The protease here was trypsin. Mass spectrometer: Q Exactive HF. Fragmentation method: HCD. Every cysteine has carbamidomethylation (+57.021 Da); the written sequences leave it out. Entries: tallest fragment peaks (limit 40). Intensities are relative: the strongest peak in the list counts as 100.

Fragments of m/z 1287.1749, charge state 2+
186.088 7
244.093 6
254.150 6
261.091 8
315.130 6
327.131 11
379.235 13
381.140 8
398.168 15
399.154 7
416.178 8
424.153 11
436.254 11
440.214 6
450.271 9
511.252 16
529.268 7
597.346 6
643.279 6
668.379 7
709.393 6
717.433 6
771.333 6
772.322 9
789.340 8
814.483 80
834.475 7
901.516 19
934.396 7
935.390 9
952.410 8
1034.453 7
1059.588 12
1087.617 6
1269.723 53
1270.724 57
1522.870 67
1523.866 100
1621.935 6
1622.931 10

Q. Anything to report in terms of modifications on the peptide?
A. None.

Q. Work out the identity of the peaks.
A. 436.25 is y4, 717.43 is y7, 814.48 is y8, 901.52 is y9, 1059.59 is y11, 1269.72 is y13, 1522.87 is y16, 1621.94 is y17, 186.09 is b2, 315.13 is b3, 416.18 is b4, 529.27 is b5, 789.34 is b7, 952.41 is b8, 398.17 is b4-H2O, 399.15 is b4-NH3, 511.25 is b5-H2O, 643.28 is b6-NH3, 771.33 is b7-H2O, 772.32 is b7-NH3, 934.40 is b8-H2O, 935.39 is b8-NH3, 1034.45 is b9-NH3, 244.09 is internal NE, 254.15 is internal VPG, 261.09 is internal ME, 379.24 is internal PPAI, 424.15 is internal MEY, 450.27 is internal PPAIA, 1270.72 is y13 isotope, 1523.87 is y16 isotope, 1622.93 is y17 isotope

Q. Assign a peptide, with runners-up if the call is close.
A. ANETIMEYVPGVPISASPPAIAFAK 0.99

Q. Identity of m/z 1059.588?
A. Assignment for m/z 1059.588: y11, i.e. the last 11 residues (SASPPAIAFAK), charge 1+.

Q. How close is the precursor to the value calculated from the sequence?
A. The computed m/z is 1287.1696; the error is therefore +4.1 ppm.